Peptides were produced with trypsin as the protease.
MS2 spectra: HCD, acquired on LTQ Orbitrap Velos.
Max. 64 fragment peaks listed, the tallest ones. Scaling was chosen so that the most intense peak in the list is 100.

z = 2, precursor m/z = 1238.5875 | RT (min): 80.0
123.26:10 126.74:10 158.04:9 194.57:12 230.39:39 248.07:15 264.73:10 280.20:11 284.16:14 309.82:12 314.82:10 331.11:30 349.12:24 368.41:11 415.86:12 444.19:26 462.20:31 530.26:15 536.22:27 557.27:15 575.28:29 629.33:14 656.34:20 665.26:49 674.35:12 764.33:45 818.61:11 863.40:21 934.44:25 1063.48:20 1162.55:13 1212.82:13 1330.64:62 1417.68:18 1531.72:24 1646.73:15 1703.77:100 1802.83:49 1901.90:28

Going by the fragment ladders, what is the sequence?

The precursor ion at m/z 1238.5875 carries charge 2+, so its neutral mass is 2475.160 Da.

Start at 19.018 (water plus a proton) and follow the y series from the C-terminus:
y ion 536.22: +517.20 = a gap of unknown composition
y ion 665.26: +129.04 = E
y ion 764.33: +99.07 = V
y ion 863.40: +99.07 = V
y ion 934.44: +71.04 = A
y ion 1063.48: +129.04 = E
y ion 1162.55: +99.07 = V
y ion 1330.64: +168.09 = a gap, perhaps A + P
y ion 1417.68: +87.04 = S
y ion 1531.72: +114.04 = N
y ion 1646.73: +115.01 = D
y ion 1703.77: +57.04 = G
y ion 1802.83: +99.06 = V
y ion 1901.90: +99.07 = V
Subtracting the last y ion from MH+: 574.27 = a gap of unknown composition

b-ion ladder, read starting at the N-terminus, from a single proton (1.007):
b2 248.07: +247.06 = a gap, perhaps C(+57.02) + S
b3 349.12: +101.05 = T
b4 462.20: +113.08 = L/I
b5 575.28: +113.08 = L/I
b6 674.35: +99.07 = V

Result: [247.06 Da]TLLVVGDNS[168.09 Da]VEAVVE[517.20 Da], incomplete where a mass is shown. Any L could be I.

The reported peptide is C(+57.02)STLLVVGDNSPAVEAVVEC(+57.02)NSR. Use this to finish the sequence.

Gap 247.06 -> C(+57.02)S (247.063)
Gap 168.09 -> PA (168.090)
Gap 517.20 -> C(+57.02)NSR (517.207)
The whole peptide comes to 2475.173 Da, against 2475.160 measured.

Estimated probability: 99%
Peaks accounted for:
248.07 → b2
331.11 → b3-H2O
349.12 → b3
444.19 → b4-H2O
462.20 → b4
536.22 → y4
557.27 → b5-H2O
575.28 → b5
656.34 → b6-H2O
665.26 → y5
674.35 → b6
764.33 → y6
863.40 → y7
934.44 → y8
1063.48 → y9
1162.55 → y10
1330.64 → y12
1417.68 → y13
1531.72 → y14
1646.73 → y15
1703.77 → y16
1802.83 → y17
1901.90 → y18